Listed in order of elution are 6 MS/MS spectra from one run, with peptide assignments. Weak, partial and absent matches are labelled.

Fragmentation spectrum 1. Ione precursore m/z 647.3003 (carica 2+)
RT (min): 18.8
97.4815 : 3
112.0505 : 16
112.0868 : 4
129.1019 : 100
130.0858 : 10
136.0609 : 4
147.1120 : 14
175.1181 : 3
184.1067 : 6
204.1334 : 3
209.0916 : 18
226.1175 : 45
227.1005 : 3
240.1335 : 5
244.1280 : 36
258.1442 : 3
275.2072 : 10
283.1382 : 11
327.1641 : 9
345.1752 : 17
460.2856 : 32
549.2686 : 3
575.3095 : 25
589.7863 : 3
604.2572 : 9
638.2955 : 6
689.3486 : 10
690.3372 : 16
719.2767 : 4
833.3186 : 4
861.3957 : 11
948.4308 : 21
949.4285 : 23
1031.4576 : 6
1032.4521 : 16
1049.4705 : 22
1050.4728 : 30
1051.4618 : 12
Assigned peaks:
147.1120,y1 +K
275.2072,y2 +K
460.2856,y4 +GQ
575.3095,y5 +D
690.3372,y6 +N[+0.9840]
949.4285,y9 +SGD
1050.4728,y10 +T
589.7863,y11 2+ +K
244.1280,b2 +DK
345.1752,b3 +T
604.2572,b6 +SGD
719.2767,b7 +N[+0.9840]
129.1019,y1-H2O
130.0858,y1-NH3
1032.4521,y10-H2O
226.1175,b2-H2O
227.1005,b2-NH3
327.1641,b3-H2O
638.2955,p-H2O 2+
Peptide matches: {"DKTSGDN[+0.9840]DGQKK": "70%", "DKTSGDNDGQKK as its M+1 isotope": "25%"}
The extra dalton could be deamidation or an isotope peak.

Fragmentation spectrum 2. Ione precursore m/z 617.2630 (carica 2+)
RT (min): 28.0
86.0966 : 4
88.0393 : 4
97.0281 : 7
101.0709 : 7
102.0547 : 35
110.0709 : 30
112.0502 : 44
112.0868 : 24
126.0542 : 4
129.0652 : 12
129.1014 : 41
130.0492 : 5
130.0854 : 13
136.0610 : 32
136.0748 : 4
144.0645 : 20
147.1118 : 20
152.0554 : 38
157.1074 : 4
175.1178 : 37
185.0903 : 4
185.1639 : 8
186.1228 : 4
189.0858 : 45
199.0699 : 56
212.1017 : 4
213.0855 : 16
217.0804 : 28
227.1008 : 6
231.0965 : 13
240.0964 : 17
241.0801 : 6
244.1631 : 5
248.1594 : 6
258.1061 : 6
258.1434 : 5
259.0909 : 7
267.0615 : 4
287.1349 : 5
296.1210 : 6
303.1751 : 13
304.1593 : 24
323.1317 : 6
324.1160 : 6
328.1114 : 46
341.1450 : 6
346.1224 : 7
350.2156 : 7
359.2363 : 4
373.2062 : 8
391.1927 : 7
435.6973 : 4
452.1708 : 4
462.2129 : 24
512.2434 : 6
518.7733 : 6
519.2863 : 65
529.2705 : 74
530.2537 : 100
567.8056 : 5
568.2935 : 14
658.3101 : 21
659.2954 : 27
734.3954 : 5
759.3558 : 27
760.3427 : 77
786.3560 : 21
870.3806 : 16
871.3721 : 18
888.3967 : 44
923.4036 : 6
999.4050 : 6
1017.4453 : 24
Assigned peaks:
175.1178,y1 +R
304.1593,y2 +Q[+0.9840]
530.2537,y4 +PE
659.2954,y5 +E
760.3427,y6 +T
888.3967,y7 +Q
1017.4453,y8 +E
217.0804,b2 +DT
346.1224,b3 +E
157.1074,y1-H2O
287.1349,y2-NH3
512.2434,y4-H2O
871.3721,y7-NH3
435.6973,y7-H2O 2+
199.0699,b2-H2O
328.1114,b3-H2O
88.0393,a1
189.0858,a2
213.0855,int. TE-H2O
227.1008,int. EP
231.0965,int. TE
240.0964,int. EQ-H2O
241.0801,int. EQ[+0.9840]-H2O
258.1061,int. EQ
259.0909,int. EQ[+0.9840]
101.0709,immonium Q
102.0547,immonium E
112.0868,immonium R-NH3
Peptide matches: {"DTEQTEPEQ[+0.9840]R": "95%"}
Elemental formula: C48H76N14O24 | Order not shown by the fragments: D1-T2, P7-E8

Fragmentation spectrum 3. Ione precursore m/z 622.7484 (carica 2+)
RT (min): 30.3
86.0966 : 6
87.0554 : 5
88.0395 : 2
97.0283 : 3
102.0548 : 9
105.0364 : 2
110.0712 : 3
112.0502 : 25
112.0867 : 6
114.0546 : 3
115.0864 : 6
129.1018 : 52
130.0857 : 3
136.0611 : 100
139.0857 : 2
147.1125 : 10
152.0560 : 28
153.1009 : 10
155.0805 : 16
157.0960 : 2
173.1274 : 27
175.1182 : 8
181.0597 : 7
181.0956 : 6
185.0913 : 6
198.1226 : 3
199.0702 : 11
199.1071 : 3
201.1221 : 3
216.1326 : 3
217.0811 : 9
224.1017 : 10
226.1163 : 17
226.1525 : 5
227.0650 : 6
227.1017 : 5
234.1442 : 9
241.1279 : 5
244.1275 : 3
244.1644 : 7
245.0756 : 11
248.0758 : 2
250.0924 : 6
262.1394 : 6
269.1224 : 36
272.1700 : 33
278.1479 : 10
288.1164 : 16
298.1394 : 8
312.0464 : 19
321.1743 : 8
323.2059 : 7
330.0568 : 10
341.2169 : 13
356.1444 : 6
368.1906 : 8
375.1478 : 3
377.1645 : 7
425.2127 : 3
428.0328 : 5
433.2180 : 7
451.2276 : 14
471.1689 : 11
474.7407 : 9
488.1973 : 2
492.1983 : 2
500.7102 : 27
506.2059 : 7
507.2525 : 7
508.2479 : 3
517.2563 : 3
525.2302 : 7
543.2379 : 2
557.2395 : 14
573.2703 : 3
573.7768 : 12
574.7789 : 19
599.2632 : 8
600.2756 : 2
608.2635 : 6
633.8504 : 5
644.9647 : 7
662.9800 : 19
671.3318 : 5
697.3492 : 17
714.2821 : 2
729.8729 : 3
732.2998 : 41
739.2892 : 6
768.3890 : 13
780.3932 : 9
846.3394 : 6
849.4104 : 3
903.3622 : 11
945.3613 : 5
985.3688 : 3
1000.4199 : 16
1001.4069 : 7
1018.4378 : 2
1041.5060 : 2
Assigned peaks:
262.1394,y2 +KD
377.1645,y3 +D
506.2059,y4 +E
732.2998,y6 +PE
846.3394,y7 +N
903.3622,y8 +G
1000.4199,y9 +P
500.7102,y9 2+
245.0756,b2 +ED
739.2892,b7
244.1275,y2-H2O
488.1973,y4-H2O
714.2821,y6-H2O
492.1983,y9-NH3 2+
227.0650,b2-H2O
102.0548,a1
217.0811,a2
87.0554,immonium N
88.0395,immonium D
Peptide matches: {"EDPGNPEEDKD": "99%"}
Elemental formula: C49H73N13O25 | Order not shown by the fragments: E1-D2, P6-E7, K10-D11

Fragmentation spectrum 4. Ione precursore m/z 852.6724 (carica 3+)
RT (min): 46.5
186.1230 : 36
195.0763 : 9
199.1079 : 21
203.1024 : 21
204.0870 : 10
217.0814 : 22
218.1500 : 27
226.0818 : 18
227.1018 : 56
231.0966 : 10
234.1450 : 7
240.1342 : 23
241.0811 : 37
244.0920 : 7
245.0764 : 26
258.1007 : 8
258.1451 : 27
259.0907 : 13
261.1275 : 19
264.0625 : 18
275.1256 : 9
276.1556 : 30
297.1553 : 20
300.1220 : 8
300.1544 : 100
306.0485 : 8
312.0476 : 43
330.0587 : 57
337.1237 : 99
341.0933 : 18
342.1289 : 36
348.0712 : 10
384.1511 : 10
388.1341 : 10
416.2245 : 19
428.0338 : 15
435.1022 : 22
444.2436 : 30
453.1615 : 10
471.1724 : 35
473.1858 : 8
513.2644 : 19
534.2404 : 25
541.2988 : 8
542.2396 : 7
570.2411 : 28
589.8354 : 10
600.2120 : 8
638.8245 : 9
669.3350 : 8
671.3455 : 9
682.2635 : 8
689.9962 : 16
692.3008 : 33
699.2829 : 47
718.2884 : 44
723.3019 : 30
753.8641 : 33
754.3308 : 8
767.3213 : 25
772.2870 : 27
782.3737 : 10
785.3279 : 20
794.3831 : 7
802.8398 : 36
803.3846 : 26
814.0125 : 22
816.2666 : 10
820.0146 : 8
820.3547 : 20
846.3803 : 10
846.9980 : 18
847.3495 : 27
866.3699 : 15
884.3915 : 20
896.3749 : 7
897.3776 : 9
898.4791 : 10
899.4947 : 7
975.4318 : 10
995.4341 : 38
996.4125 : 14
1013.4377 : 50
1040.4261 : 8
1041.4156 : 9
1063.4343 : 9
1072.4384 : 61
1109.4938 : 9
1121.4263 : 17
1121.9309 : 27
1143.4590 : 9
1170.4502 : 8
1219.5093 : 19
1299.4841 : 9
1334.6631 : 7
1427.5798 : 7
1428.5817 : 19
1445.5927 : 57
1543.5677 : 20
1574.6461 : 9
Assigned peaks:
276.1556,y2 +EK
203.1024,y3 2+ +E
534.2404,y4 +E
816.2666,y6 +S[+79.9663]D
1543.5677,y12
772.2870,y12 2+
1121.4263,y18 2+
785.3279,b7
884.3915,b8 +V
1013.4377,b9 +E
258.1451,y2-H2O
718.2884,y6-H3PO4
846.3803,y7-H3PO4
975.4318,y8-H3PO4
1445.5927,y12-H3PO4
723.3019,y12-H3PO4 2+
1574.6461,y13-H3PO4
1072.4384,y18-H3PO4 2+
297.1553,b3-H2O
767.3213,b7-H2O
995.4341,b9-H2O
996.4125,b9-NH3
820.0146,p-H3PO4 3+
846.9980,p-NH3 3+
342.1289,int. PED
388.1341,int. EEE
471.1724,int. PEDE
473.1858,int. EDEV
570.2411,int. PEDEV
600.2120,int. PEDEE
699.2829,int. PEDEVE
820.3547,p-H3PO4 3+ iso1
1121.9309,y18 2+ iso1
Peptide matches: {"EGKPEDEVEPEDEEKS[+79.9663]DEEEK": "99%"}
Elemental formula: C100H155N24O52P | Order not shown by the fragments: E1-K3, P4-E7, P10-K15, S16-D17, E20-K21

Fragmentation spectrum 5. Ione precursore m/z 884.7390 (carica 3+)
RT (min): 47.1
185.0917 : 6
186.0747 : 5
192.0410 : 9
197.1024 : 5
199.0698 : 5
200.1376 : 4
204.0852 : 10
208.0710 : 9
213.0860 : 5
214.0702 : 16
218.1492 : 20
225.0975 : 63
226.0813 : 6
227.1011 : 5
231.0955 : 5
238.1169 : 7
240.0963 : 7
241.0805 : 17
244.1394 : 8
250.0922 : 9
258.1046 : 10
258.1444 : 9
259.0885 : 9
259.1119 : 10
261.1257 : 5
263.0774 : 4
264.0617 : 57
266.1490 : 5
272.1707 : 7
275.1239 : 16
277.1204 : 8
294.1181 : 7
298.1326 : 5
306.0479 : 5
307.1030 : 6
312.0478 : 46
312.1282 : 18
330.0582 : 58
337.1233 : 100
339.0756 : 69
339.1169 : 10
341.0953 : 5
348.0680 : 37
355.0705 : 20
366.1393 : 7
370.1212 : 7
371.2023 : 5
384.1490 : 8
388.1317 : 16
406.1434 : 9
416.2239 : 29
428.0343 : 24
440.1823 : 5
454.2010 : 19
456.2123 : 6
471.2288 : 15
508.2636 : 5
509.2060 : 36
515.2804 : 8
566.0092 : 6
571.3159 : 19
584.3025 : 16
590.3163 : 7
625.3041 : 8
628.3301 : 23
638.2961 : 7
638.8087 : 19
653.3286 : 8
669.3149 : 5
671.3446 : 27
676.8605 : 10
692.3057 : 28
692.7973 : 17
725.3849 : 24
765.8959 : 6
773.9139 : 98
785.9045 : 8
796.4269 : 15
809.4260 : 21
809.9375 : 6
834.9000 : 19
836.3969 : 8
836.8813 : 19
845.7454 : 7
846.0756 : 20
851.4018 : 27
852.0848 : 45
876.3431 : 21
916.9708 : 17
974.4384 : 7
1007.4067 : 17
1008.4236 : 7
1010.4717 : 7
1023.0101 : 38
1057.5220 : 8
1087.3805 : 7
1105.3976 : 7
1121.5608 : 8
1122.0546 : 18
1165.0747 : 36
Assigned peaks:
628.3301,y11 2+
676.8605,y12 2+ +P
725.3849,y13 2+ +P
773.9139,y14 2+ +P
809.4260,y15 2+ +A
916.9708,y17 2+ +NT
1023.0101,y19 2+ +PD
225.0975,b2 +SH
312.1282,b3 +S
440.1823,b5 +GA
1105.3976,b11
244.1394,y2-H2O
1057.5220,y20-H3PO4 2+
1121.5608,y22-H3PO4 2+
1165.0747,y23-H3PO4 2+
294.1181,b3-H2O
509.2060,b6-H3PO4
1007.4067,b11-H3PO4
1087.3805,b11-H2O
197.1024,a2
266.1490,int. APP
1122.0546,y22-H3PO4 2+ iso1
Peptide matches: {"SHSGAS[+79.9663]PDNTAPPPPPPRPQPSHSR as its M+1 isotope": "90%"}
Elemental formula: C109H168N37O39P | Order not shown by the fragments: S1-H2, G4-A5, P7-D8, N9-T10, P15-R25

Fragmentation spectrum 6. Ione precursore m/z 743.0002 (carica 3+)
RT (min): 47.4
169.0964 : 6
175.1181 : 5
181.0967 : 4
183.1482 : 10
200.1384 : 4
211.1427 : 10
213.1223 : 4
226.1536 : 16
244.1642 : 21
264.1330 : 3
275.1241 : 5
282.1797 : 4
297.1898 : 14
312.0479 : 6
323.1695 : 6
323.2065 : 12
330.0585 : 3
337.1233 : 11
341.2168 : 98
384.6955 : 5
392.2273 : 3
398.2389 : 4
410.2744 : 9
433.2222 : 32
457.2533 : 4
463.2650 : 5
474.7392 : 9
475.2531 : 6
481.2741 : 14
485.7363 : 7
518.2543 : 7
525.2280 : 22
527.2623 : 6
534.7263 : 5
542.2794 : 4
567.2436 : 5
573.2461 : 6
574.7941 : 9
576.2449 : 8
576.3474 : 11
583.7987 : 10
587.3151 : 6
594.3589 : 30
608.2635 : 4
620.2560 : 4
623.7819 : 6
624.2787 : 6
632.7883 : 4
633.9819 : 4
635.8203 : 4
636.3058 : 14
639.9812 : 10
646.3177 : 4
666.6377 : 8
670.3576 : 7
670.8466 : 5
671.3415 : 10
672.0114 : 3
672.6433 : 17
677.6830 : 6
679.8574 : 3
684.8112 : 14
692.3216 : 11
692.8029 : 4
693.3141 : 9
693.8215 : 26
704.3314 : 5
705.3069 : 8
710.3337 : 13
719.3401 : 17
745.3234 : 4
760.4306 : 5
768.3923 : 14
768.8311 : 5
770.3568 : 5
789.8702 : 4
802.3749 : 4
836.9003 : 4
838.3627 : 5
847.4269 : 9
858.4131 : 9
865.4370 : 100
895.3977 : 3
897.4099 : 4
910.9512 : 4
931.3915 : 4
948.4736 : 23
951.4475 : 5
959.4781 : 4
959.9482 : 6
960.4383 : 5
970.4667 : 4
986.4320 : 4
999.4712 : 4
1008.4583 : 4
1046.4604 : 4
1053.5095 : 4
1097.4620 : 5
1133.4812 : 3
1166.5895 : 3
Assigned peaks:
244.1642,y2 +PK
341.2168,y3 +P
768.3923,y8
384.6955,y8 2+
865.4370,y9 +P
433.2222,y9 2+
1046.4604,y10 +T[+79.9663]
636.3058,y12 2+ +PK
705.3069,y19 3+
211.1427,b2 +IP
282.1797,b3 +A
410.2744,b4 +K
226.1536,y2-H2O
323.2065,y3-H2O
847.4269,y9-H2O
948.4736,y10-H3PO4
474.7392,y10-H3PO4 2+
587.3151,y12-H3PO4 2+
719.3401,y14-H3PO4 2+
1008.4583,y19-H3PO4 2+
594.3589,b6-H3PO4
858.4131,b8-H3PO4
542.2794,b10-H3PO4 2+
632.7883,b11-H3PO4 2+
183.1482,a2
710.3337,p-H3PO4 3+
169.0964,int. PA
200.1384,int. AK
297.1898,int. PAK
398.2389,int. PAKT
525.2280,int. PPGSGE
Peptide matches: {"IPAKTT[+79.9663]PS[+79.9663]PKT[+79.9663]PPGSGEPPK": "60%", "IPAKT[+79.9663]TPS[+79.9663]PKT[+79.9663]PPGSGEPPK": "40%"}
Localization is not certain.

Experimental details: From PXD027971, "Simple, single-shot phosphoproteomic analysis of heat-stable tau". Species listed for the study: Macaca mulatta and Rattus norvegicus. Peptides were generated by digestion with trypsin. Spectra were acquired on Q Exactive.